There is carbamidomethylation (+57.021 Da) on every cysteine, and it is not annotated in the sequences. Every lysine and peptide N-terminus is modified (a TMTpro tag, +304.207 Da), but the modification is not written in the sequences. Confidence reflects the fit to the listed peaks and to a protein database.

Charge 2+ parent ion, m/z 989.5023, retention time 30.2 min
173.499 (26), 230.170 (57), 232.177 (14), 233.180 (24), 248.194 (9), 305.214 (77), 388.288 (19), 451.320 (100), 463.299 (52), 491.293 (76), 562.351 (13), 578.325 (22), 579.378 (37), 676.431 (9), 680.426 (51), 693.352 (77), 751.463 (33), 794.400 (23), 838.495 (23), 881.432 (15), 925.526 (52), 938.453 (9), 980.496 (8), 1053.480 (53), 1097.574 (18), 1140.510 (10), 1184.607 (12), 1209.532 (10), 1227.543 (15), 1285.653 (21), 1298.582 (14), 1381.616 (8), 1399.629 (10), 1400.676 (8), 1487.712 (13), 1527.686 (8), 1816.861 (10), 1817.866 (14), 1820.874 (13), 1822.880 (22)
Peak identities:
y1 451.320
b3 693.352
cleaved tag 305.214
b1 491.293
b7 1053.480
a1 463.299
y6 925.526
y3 680.426
y2 579.378
y4 751.463
b4 794.400
y5 838.495
b2 578.325
y10 1285.653
y8 1097.574
b5 881.432
b9 1227.543
b10 1298.582
y12 1487.712
y2-NH3 562.351
y9 1184.607
b11 1399.629
b8 1140.510
b9-H2O 1209.532
b6 938.453
b12 1527.686
precursor-H2O 2+ 980.496
b11-H2O 1381.616
y11 1400.676
Top candidate: WSDTSGDSSATQK [0.99]
Mods: only the fixed ones; Error: -1.8 ppm; Intensity explained: 80%; Protein: Spectrin repeat containing nuclear envelope protein 1 (Syne1, A0ABK0LEP2); Location: 2854-2866; Species: Rattus norvegicus; Precursor neutral mass: 1976.990 Da; Order not shown by the fragments: none

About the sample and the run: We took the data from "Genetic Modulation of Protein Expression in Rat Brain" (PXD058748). The sample was prepared from Rattus norvegicus. Sample details: material: whole brain. Proteins were subjected to digestion with trypsin. Acquisition details: instrument Orbitrap Fusion, fragmentation HCD.